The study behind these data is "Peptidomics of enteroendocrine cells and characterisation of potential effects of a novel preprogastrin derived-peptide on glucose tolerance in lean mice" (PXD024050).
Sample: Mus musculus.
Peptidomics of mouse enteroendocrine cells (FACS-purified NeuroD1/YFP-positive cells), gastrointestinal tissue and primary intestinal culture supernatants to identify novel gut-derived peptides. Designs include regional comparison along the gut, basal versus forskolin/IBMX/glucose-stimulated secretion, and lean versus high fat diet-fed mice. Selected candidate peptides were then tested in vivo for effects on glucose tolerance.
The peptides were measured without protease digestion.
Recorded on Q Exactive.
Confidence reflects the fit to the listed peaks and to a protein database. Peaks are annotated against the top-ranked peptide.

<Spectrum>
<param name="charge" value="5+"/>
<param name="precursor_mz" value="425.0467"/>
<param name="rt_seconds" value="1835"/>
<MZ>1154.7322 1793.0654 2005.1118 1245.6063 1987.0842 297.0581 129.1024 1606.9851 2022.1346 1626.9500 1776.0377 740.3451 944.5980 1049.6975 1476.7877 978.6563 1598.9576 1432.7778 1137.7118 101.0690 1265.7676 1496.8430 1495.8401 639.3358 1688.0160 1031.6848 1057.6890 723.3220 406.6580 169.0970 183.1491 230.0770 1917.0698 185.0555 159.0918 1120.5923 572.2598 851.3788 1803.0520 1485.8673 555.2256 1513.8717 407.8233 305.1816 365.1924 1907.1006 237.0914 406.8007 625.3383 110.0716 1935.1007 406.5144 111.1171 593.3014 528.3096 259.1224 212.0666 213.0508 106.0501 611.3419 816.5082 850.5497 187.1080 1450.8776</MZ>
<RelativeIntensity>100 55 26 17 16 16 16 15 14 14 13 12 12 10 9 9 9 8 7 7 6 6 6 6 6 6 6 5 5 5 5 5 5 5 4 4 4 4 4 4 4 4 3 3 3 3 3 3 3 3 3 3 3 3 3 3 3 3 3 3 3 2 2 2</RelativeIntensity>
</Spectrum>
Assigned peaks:
y1 +S 106.05
y3 +KA 305.18
y7 816.51
y8 +K 944.60
y9 +L 1057.69
y10 +P 1154.73
y13 +PAQ 1450.88
y14 +R 1606.99
y15 +W 1793.07
y16 +N 1907.10
y17 +D 2022.13
y10-17 1137.71
y11-17 1265.77
y15-17 1776.04
y17-17 2005.11
a2 187.11
internal PA 169.10
internal DN 230.08
internal DNWR 572.26
W immonium 159.09
Match: VDNWRPAQPLKNRKIKAS (prob. 0.99)
Mass error: +0.2 ppm
Backbone bonds with an ion: 11 of 17
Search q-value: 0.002
Source protein: Carbonic anhydrase 2 (Ca2, P00920)
Position in protein: 241-258
Species: Mus musculus
Measured neutral mass: 2120.197 Da